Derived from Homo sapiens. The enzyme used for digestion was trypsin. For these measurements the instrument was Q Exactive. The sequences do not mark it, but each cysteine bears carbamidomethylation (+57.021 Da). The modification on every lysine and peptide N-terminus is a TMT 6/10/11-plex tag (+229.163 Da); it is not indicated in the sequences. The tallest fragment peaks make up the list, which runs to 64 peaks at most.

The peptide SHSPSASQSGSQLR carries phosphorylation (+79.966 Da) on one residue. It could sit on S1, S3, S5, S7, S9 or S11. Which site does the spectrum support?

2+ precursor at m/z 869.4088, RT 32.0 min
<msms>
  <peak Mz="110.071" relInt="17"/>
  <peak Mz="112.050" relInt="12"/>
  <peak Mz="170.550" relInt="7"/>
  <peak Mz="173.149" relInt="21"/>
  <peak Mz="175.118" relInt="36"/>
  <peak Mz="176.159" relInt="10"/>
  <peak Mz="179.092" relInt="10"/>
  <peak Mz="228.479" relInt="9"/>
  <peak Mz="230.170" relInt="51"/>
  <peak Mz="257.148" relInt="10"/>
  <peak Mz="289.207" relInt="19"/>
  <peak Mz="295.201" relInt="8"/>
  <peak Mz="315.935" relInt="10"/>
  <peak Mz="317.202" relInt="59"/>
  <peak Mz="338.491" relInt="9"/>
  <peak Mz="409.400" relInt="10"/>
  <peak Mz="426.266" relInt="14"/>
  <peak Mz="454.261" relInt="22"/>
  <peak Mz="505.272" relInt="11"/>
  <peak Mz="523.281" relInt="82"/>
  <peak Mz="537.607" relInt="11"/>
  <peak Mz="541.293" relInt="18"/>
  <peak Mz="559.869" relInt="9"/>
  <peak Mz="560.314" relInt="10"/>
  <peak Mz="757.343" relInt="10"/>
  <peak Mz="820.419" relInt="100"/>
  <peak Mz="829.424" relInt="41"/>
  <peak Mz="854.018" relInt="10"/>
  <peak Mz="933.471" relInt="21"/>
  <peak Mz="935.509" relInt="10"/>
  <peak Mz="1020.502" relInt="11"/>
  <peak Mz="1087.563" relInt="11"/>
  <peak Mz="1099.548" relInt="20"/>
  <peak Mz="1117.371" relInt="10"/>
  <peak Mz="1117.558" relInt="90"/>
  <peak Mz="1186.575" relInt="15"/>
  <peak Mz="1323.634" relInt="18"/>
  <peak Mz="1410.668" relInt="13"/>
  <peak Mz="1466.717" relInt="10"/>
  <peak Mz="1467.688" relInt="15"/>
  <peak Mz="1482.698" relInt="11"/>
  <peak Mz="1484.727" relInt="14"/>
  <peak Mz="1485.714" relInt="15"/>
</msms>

The site that agrees with b1 at 317.202 and b2 at 454.261 is S3 and not S1. Judged by y10 at 1020.502 and y11 at 1117.558, the fit is to S3 and not to S5. The ions y9 at 933.471, y10 at 1020.502 and y11 at 1117.558 fit S3 and not S7. SHS[+79.9663]PSASQSGSQLR, modified at S3.

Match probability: 95%
Interpreted peaks: imm(H) (110.071); y1 (175.118); tag ion (230.170); a1 (289.207); b1 (317.202); a2 (426.266); b2 (454.261); b3-H3PO4 (523.281); y5 (560.314); prec-H3PO4 2+ (820.419); y9 (933.471); y10 (1020.502); y11-H2O (1099.548); y11 (1117.558); y12-H3PO4 (1186.575); y13-H3PO4 (1323.634)